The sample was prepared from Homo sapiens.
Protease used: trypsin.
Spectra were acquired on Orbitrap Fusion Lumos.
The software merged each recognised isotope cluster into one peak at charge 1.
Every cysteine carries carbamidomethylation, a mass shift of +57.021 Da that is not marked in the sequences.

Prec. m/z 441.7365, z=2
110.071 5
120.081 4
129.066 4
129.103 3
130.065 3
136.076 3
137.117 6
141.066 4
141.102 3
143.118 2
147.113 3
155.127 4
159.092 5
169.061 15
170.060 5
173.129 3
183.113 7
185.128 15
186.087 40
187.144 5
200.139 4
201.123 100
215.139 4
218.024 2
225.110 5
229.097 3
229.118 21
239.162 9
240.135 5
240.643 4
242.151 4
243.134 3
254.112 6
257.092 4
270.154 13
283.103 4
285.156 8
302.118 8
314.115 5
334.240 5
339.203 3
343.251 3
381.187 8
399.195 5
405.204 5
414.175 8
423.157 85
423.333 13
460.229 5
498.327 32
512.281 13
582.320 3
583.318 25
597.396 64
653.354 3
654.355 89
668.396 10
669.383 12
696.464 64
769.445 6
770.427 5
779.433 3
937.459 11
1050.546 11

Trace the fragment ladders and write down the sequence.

Precursor neutral mass is 881.458 Da (m/z 441.7365, charge state 2+).

Start at 19.018 (water plus a proton) and follow the y series from the C-terminus:
y1 155.127: +136.109 = K(+8.01)
y2 270.154: +115.027 = D
y3 399.195: +129.041 = E
y4 512.281: +113.086 = L/I
y5 583.318: +71.037 = A
y6 654.355: +71.037 = A
Whole peptide (MH+) minus the last y ion: 228.11 = a gap that fits D + L/I, or E + V, or M + P (order open)

The steps fix (228.11 Da)AALEDK[Label:13C(6)15N(2)], where a mass stands for residues that they leave open. L is written for L/I.

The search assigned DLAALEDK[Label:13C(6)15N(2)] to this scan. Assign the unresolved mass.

The gap of 228.11 is DL, calculated 228.111.
The whole peptide comes to 881.459 Da, against 881.458 measured.

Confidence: almost certain, 99%
Fragment annotation: 201.123 (a2); 654.355 (y6); 583.318 (y5); 229.118 (b2); 512.281 (y4); 270.154 (y2); 381.187 (y3-H2O); 137.117 (y1-H2O); 399.195 (y3); 155.127 (y1)